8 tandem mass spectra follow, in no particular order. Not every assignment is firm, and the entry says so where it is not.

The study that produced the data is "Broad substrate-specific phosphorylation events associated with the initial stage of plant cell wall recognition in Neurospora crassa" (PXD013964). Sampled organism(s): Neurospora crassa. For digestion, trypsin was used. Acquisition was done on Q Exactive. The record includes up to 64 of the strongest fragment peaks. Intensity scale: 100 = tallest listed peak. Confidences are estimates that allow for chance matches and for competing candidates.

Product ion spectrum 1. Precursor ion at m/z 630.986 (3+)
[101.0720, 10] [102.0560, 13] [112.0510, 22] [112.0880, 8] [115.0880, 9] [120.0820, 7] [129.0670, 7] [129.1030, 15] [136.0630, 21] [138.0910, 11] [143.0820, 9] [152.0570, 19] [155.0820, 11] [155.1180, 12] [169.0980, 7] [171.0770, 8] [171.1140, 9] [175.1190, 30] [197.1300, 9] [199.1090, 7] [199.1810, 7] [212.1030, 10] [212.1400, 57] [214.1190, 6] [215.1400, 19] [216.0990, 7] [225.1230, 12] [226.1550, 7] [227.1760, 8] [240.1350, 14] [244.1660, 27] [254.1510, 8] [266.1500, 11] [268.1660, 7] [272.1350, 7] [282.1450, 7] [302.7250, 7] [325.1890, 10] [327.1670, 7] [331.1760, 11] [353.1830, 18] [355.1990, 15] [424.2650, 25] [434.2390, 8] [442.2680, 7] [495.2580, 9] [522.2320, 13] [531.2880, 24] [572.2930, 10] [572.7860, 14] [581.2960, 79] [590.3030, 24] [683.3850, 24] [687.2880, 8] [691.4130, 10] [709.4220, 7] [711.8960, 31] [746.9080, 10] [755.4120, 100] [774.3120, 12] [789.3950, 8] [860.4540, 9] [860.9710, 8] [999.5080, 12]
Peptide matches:
1. TS[+79.9663]ISGPIRPTAQAPATSR (uncertain)
2. T[+79.9663]SISGPIRPTAQAPATSR (outside chance)
Neutral mass: 1889.936 Da
Matched peaks under the best match:
| m/z | ion |
|---|---|
| 175.1190 | y1 |
| 434.2390 | y4 |
| 531.2880 | y5 |
| 266.1500 | y5++ |
| 999.5080 | y10 |
| 683.3850 | y13++ |
| 711.8960 | y14++ |
| 755.4120 | y15++ |
| 581.2960 | b11++ |
| 746.9080 | y15-NH3++ |
| 171.0770 | b2-H3PO4 |
| 240.1350 | internal APA |
| 268.1660 | internal GPI |
| 355.1990 | internal ISGP |
| 424.2650 | internal GPIR |
| 101.0720 | Imm-Q |
| 112.0880 | Imm-R-NH3 |

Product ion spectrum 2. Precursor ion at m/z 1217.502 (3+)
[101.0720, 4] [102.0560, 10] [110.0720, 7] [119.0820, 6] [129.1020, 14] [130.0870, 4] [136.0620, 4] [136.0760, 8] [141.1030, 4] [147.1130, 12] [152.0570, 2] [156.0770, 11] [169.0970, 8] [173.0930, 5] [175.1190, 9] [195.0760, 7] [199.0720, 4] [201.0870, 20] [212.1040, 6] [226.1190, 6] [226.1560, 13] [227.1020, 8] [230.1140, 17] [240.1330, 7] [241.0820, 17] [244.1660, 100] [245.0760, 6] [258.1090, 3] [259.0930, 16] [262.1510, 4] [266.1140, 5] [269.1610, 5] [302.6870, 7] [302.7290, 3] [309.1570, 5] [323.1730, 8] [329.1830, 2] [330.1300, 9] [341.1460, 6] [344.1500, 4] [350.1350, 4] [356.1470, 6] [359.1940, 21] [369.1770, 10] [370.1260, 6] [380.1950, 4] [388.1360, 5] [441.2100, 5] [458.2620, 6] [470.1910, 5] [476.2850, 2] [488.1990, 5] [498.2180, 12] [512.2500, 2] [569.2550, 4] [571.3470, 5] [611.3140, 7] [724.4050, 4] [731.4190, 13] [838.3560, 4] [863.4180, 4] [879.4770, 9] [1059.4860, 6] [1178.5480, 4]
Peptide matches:
1. EAAEGSGSPEDVDNDNENENNGDITDVEEETLSR (uncertain)
Neutral mass: 3649.484 Da
Matched peaks:
| m/z | ion |
|---|---|
| 175.1190 | y1 |
| 262.1510 | y2 |
| 476.2850 | y4 |
| 863.4180 | y7 |
| 1178.5480 | y10 |
| 201.0870 | b2 |
| 1059.4860 | y9-H2O |
| 102.0560 | a1 |
| 173.0930 | a2 |

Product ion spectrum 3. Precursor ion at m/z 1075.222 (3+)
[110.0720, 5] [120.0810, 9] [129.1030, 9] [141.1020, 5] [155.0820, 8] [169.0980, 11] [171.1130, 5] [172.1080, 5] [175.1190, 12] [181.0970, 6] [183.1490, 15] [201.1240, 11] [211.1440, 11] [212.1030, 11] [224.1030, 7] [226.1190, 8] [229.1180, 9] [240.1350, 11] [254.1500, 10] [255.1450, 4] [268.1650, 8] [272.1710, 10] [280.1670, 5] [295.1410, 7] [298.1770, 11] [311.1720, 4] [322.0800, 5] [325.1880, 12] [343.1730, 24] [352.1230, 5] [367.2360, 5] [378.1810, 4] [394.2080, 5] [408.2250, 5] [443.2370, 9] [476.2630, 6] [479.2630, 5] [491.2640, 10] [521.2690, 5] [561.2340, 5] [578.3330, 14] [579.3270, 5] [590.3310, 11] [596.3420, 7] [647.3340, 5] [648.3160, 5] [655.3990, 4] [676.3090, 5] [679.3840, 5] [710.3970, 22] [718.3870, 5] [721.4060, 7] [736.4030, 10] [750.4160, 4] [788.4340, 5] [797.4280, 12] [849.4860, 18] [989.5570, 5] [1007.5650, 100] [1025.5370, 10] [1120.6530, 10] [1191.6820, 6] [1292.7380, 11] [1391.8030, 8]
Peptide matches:
1. VAT[+79.9663]PNISALPLS[+79.9663]PGSPGIVTAIPLSPAVGNPR (uncertain)
2. VAT[+79.9663]PNISALPLSPGS[+79.9663]PGIVTAIPLSPAVGNPR (outside chance)
Neutral mass: 3222.644 Da
Matched peaks under the best match:
| m/z | ion |
|---|---|
| 175.1190 | y1 |
| 272.1710 | y2 |
| 443.2370 | y4 |
| 710.3970 | y7 |
| 797.4280 | y8 |
| 1007.5650 | y10 |
| 1120.6530 | y11 |
| 1191.6820 | y12 |
| 596.3420 | y12++ |
| 1292.7380 | y13 |
| 1391.8030 | y14 |
| 171.1130 | b2 |
| 352.1230 | b3 |
| 676.3090 | b6 |
| 255.1450 | y2-NH3 |
| 989.5570 | y10-H2O |
| 254.1500 | b3-H3PO4 |
| 578.3330 | b6-H3PO4 |
| 736.4030 | b8-H3PO4 |
| 849.4860 | b9-H3PO4 |
| 648.3160 | a6 |
| 141.1020 | internal PA-CO |
| 155.0820 | internal PG |
| 169.0980 | internal PA |
| 183.1490 | internal LP-CO |
| 201.1240 | internal IS |
| 211.1440 | internal LP |
| 212.1030 | internal PN |
| 268.1650 | internal PGI |
| 280.1670 | internal PLS-H2O |
| 298.1770 | internal PLS |
| 322.0800 | internal S[+79.9663]PG |
| 325.1880 | internal PNI |
| 367.2360 | internal PGIV |

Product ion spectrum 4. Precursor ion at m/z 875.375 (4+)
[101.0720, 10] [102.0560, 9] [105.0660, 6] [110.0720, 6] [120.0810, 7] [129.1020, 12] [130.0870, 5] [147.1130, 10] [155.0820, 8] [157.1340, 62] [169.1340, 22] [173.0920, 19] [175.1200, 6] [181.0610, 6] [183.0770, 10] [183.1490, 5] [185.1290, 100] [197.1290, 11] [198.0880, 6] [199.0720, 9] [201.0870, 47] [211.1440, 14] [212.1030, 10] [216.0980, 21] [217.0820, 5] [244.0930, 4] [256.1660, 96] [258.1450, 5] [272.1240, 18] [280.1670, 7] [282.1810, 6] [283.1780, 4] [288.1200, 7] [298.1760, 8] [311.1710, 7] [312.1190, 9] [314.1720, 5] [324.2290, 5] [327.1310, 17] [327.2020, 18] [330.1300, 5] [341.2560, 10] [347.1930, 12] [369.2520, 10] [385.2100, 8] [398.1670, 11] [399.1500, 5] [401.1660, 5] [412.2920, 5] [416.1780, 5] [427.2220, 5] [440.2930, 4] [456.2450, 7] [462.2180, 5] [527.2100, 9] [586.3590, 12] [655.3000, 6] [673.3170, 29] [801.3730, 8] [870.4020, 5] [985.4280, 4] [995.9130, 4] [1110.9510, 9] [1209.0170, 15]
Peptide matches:
1. ALALAEAESQPVTESEAAHDEHEDS[+79.9663]GAPNDAEK (favoured)
2. ALALAEAESQPVTES[+79.9663]EAAHDEHEDSGAPNDAEK (outside chance)
Neutral mass: 3497.471 Da
Matched peaks under the best match:
| m/z | ion |
|---|---|
| 147.1130 | y1 |
| 347.1930 | y3 |
| 462.2180 | y4 |
| 673.3170 | y6 |
| 801.3730 | y8 |
| 185.1290 | b2 |
| 256.1660 | b3 |
| 369.2520 | b4 |
| 129.1020 | y1-H2O |
| 130.0870 | y1-NH3 |
| 258.1450 | y2-H2O |
| 655.3000 | y6-H2O |
| 870.4020 | y9-H3PO4 |
| 985.4280 | y10-H3PO4 |
| 995.9130 | y19-H3PO4++ |
| 1110.9510 | y21-H3PO4++ |
| 1209.0170 | y23-H3PO4++ |
| 157.1340 | a2 |
| 341.2560 | a4 |
| 169.1340 | internal PV-CO |
| 173.0920 | internal AE-CO |
| 183.0770 | internal AE-H2O |
| 197.1290 | internal PV |
| 198.0880 | internal SQ-H2O |
| 199.0720 | internal ES-H2O |
| 201.0870 | internal AE |
| 212.1030 | internal PN |
| 216.0980 | internal SQ |
| 217.0820 | internal ES |
| 272.1240 | internal AEA |
| 280.1670 | internal PVT-H2O |
| 288.1200 | internal AES |
| 298.1760 | internal PVT |
| 312.1190 | internal EAE-H2O |
| 314.1720 | internal LAE |
| 327.1310 | internal PND |
| 330.1300 | internal EAE |
| 385.2100 | internal ALAE |
| 398.1670 | internal APND |
| 401.1660 | internal AEAE |
| 416.1780 | internal AESQ |
| 427.2220 | internal PVTE |
| 527.2100 | internal PNDAE |
| 101.0720 | Imm-Q |
| 102.0560 | Imm-E |
| 110.0720 | Imm-H |

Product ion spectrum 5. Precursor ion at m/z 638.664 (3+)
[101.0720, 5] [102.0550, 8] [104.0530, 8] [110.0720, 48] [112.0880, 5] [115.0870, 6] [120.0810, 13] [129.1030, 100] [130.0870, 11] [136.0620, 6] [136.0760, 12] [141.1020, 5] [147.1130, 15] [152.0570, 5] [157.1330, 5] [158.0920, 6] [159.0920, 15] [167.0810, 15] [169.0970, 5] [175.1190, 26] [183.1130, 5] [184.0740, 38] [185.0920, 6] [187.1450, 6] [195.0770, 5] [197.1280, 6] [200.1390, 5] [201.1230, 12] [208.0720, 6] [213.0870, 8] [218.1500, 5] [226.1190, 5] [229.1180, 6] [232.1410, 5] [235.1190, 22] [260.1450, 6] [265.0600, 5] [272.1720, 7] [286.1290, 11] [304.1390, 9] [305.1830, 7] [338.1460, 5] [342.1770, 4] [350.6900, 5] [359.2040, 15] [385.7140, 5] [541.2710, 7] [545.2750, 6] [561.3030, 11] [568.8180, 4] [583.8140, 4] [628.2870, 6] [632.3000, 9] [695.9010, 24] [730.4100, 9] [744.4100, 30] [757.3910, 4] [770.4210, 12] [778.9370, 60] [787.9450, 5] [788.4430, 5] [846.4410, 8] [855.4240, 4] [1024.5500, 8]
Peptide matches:
1. MKPS[+79.9663]PIRPVAGPGSGVQR (probable)
Chemical formula: C79H137N26O25PS | Calculated mass: 1912.9707 Da | Neutral mass: 1912.970 Da | Residues whose order the peaks leave open: M1-K2, P3-S4, P5-R7, P8-A10, P12-Q17
Matched peaks:
| m/z | ion |
|---|---|
| 175.1190 | y1 |
| 350.6900 | y7++ |
| 757.3910 | y8 |
| 1024.5500 | y11 |
| 695.9010 | y14++ |
| 260.1450 | b2 |
| 158.0920 | y1-NH3 |
| 342.1770 | y7-NH3++ |
| 730.4100 | y15-H3PO4++ |
| 778.9370 | y16-H3PO4++ |
| 226.1190 | internal AGP |
| 101.0720 | Imm-Q |
| 104.0530 | Imm-M |
| 112.0880 | Imm-R-NH3 |

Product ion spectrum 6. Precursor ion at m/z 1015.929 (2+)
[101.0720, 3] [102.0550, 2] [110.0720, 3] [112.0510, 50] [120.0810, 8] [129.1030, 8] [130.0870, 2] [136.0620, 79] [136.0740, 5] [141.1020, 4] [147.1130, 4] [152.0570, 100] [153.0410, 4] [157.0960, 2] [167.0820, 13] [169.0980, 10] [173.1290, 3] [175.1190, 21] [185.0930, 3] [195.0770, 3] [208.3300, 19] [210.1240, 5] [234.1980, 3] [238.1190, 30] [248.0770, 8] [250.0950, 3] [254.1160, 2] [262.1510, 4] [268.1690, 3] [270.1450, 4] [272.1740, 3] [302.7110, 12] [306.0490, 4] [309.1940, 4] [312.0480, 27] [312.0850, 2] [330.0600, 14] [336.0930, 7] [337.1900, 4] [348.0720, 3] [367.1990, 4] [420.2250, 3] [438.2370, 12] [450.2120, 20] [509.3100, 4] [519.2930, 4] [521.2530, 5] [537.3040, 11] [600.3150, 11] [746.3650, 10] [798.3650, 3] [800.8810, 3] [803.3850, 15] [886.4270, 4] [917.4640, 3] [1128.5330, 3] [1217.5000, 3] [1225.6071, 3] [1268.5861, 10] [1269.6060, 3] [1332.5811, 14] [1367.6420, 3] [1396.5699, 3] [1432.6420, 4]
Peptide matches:
1. SIS[+79.9663]PAVGM[+15.9949]GGQM[+15.9949]GPQAGMSR (uncertain)
2. S[+79.9663]ISPAVGM[+15.9949]GGQM[+15.9949]GPQAGMSR (uncertain)
Neutral mass: 2029.843 Da
Matched peaks under the best match:
| m/z | ion |
|---|---|
| 175.1190 | y1 |
| 262.1510 | y2 |
| 450.2120 | y4 |
| 521.2530 | y5 |
| 746.3650 | y7 |
| 803.3850 | y8 |
| 1396.5699 | y14 |
| 1332.5811 | y14-CH4SO |
| 270.1450 | b3-H3PO4 |
| 367.1990 | b4-H3PO4 |
| 438.2370 | b5-H3PO4 |
| 537.3040 | b6-H3PO4 |
| 173.1290 | a2 |
| 101.0720 | Imm-Q |

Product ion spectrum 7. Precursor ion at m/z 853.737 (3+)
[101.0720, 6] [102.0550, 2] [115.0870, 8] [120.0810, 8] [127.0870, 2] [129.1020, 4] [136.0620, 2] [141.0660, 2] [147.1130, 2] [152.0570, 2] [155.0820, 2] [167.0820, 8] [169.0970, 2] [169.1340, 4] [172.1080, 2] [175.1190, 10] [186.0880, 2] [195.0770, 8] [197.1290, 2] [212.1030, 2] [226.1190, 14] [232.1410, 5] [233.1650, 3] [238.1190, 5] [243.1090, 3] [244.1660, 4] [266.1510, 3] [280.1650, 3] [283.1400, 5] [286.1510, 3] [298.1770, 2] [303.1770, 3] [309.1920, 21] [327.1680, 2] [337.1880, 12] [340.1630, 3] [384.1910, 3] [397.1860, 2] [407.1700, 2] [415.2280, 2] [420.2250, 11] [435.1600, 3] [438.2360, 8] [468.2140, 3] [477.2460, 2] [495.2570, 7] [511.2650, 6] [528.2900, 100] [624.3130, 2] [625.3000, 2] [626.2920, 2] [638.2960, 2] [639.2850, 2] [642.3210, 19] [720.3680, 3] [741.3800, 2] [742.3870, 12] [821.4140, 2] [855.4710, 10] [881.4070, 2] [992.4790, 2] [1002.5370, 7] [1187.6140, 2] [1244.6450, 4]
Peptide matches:
1. AS[+79.9663]PVTGPQTGGGPQGGQFLVDPQQR (secure)
Chemical formula: C106H168N33O39P | Calculated mass: 2558.1915 Da | Neutral mass: 2558.189 Da | Residues whose order the peaks leave open: A1-V4, T5-Q14, G16-Q17, V20-D21, P22-Q23
Matched peaks:
| m/z | ion |
|---|---|
| 175.1190 | y1 |
| 303.1770 | y2 |
| 528.2900 | y4 |
| 742.3870 | y6 |
| 855.4710 | y7 |
| 1002.5370 | y8 |
| 1187.6140 | y10 |
| 1244.6450 | y11 |
| 435.1600 | b4 |
| 286.1510 | y2-NH3 |
| 511.2650 | y4-NH3 |
| 625.3000 | y5-H2O |
| 626.2920 | y5-NH3 |
| 141.0660 | b2-H3PO4 |
| 238.1190 | b3-H3PO4 |
| 337.1880 | b4-H3PO4 |
| 438.2360 | b5-H3PO4 |
| 495.2570 | b6-H3PO4 |
| 720.3680 | b8-H3PO4 |
| 821.4140 | b9-H3PO4 |
| 992.4790 | b12-H3PO4 |
| 407.1700 | a4 |
| 127.0870 | internal GP-CO |
| 155.0820 | internal GP |
| 169.1340 | internal PV-CO |
| 186.0880 | internal QG |
| 197.1290 | internal PV |
| 212.1030 | internal GGP |
| 226.1190 | internal PQ |
| 243.1090 | internal QGG |
| 280.1650 | internal PVT-H2O |
| 283.1400 | internal GPQ |
| 298.1770 | internal PVT |
| 327.1680 | internal PQT |
| 340.1630 | internal GGPQ |
| 384.1910 | internal TGPQ |
| 101.0720 | Imm-Q |
| 120.0810 | Imm-F |

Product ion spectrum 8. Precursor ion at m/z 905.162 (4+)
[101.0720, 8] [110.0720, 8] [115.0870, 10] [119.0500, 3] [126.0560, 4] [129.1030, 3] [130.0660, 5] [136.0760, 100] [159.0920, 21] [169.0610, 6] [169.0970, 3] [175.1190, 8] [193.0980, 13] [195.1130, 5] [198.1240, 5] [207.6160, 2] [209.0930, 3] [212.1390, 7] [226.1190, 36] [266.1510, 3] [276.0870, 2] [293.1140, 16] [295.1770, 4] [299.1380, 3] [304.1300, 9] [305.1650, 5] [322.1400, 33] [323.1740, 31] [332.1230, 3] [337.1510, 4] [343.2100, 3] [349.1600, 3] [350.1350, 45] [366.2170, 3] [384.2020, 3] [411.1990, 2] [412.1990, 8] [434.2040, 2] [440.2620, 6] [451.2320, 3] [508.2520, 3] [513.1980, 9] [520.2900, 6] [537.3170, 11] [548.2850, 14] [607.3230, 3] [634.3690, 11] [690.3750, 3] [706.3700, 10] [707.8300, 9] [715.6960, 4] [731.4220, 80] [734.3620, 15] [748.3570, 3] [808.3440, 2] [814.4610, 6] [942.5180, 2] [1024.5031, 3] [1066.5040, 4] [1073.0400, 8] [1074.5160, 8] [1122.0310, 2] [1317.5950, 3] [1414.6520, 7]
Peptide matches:
1. [+42.0106]-SGYYEPPQPQWPPAGGQVSGWEHQT[+79.9663]PPPPPAR (probable)
Chemical formula: C163H226N43O50P | Calculated mass: 3616.6201 Da | Neutral mass: 3616.619 Da | Residues whose order the peaks leave open: S1-Y3, E5-W11, P12-T25, P30-A31
Matched peaks:
| m/z | ion |
|---|---|
| 175.1190 | y1 |
| 343.2100 | y3 |
| 440.2620 | y4 |
| 537.3170 | y5 |
| 634.3690 | y6 |
| 731.4220 | y7 |
| 366.2170 | y7++ |
| 1122.0310 | y21++ |
| 748.3570 | y21+++ |
| 350.1350 | b3 |
| 513.1980 | b4 |
| 520.2900 | y5-NH3 |
| 814.4610 | y8-H3PO4 |
| 942.5180 | y9-H3PO4 |
| 1024.5031 | y20-H3PO4++ |
| 1073.0400 | y21-H3PO4++ |
| 169.0610 | b2-H2O |
| 332.1230 | b3-H2O |
| 322.1400 | a3 |
| 169.0970 | internal PA |
| 195.1130 | internal PP |
| 198.1240 | internal PQ-CO |
| 226.1190 | internal PQ |
| 266.1510 | internal PPA |
| 293.1140 | internal YE |
| 323.1740 | internal PPQ |
| 411.1990 | internal PAGGQ |
| 412.1990 | internal PQW |
| 451.2320 | internal PQPQ |
| 508.2520 | internal PPAGGQ |
| 548.2850 | internal PPQPQ |
| 734.3620 | internal PPQPQW |
| 101.0720 | Imm-Q |
| 110.0720 | Imm-H |
| 136.0760 | Imm-Y |
| 159.0920 | Imm-W |